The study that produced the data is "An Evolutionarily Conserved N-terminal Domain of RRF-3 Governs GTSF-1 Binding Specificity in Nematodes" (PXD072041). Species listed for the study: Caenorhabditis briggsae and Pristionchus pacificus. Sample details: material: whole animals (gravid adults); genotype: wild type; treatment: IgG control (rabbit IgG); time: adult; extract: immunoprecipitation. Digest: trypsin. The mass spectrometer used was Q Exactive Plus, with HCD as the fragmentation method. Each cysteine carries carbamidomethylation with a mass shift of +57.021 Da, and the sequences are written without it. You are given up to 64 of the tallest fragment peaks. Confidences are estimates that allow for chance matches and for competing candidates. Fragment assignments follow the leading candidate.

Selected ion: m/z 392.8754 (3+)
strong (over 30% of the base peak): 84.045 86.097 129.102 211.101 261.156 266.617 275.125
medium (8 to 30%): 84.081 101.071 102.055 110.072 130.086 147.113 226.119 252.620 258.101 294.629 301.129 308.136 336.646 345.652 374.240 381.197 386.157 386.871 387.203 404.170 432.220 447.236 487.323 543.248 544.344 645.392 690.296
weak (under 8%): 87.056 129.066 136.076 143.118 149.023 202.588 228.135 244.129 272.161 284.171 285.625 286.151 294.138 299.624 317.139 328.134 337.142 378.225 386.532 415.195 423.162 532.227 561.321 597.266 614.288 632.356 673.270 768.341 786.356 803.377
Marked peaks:
m/z 147.11: y1
m/z 261.16: y2
m/z 374.24: y3
m/z 487.32: y4
m/z 544.34: y5
m/z 645.39: y6
m/z 275.13: b2
m/z 404.17: b3
m/z 202.59: b3^2
m/z 532.23: b4
m/z 266.62: b4^2
m/z 317.14: b5^2
m/z 690.30: b6
m/z 345.65: b6^2
m/z 803.38: b7
m/z 129.10: y1-H2O
m/z 130.09: y1-NH3
m/z 244.13: y2-NH3
m/z 378.23: y7-H2O^2
m/z 386.16: b3-H2O
m/z 258.10: b4-NH3^2
m/z 308.14: b5-H2O^2
m/z 673.27: b6-NH3
m/z 336.65: b6-H2O^2
m/z 786.36: b7-NH3
m/z 386.87: parent-H2O^3
m/z 387.20: parent-NH3^3
m/z 228.14: int. IN
m/z 272.16: int. TGL
m/z 84.05: imm(E-H2O)
m/z 84.08: imm(K-NH3)
m/z 86.10: imm(L/I)
m/z 87.06: imm(N)
m/z 101.07: imm(Q)
m/z 102.06: imm(E)
m/z 110.07: imm(H)
Peptide: HHEQTGLINK, 99%
Mods: none; Molecular formula: C50H81N17O16; Error: -0.3 ppm; Explained intensity: 73%; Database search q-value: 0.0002; Species: Pristionchus pacificus; Neutral mass: 1175.604 Da; Order not fixed by the main ion series: none